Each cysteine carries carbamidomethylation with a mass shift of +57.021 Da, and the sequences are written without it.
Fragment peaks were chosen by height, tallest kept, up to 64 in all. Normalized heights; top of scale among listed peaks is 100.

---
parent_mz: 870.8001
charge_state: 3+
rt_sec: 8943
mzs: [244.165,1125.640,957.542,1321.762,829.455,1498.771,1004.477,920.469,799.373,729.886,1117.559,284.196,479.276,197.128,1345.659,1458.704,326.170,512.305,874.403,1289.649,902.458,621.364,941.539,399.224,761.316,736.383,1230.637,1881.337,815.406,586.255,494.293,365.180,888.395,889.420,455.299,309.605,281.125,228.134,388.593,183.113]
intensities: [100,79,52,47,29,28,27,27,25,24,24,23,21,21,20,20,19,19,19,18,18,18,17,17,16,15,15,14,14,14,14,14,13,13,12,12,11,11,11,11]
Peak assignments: b2 = 197.128; b3 = 326.170; y8^2+ = 479.276; b6 = 621.364; b7 = 736.383; b9-H2O = 902.458; b9 = 920.469; y8 = 957.542; y10 = 1125.640; b14 = 1289.649; y12 = 1321.762
ID: VPEVPVDPSPGSGAPVPAPDLLMQIK (prob. 90%)
Modifications: none
Explained intensity: 36%
Measured neutral mass: 2609.378 Da
Order not fixed by the main ion series: V1-P2, V4-V6, P8-S9, P10-A14, P15-V16, P17-A18, P19-K26

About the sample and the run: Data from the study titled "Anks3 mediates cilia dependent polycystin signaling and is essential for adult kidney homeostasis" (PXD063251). Taxonomy: Mus musculus. Conditions of this sample: strain: Pkd1 flox/flox; Pax8rtTA; TetOCre; material: primary kidney cell culture; extract: anti-Anks3 immunoprecipitate, 75 kDa gel band. Enzymatic digestion was performed using trypsin. Mass spectrometer used: Q Exactive Plus.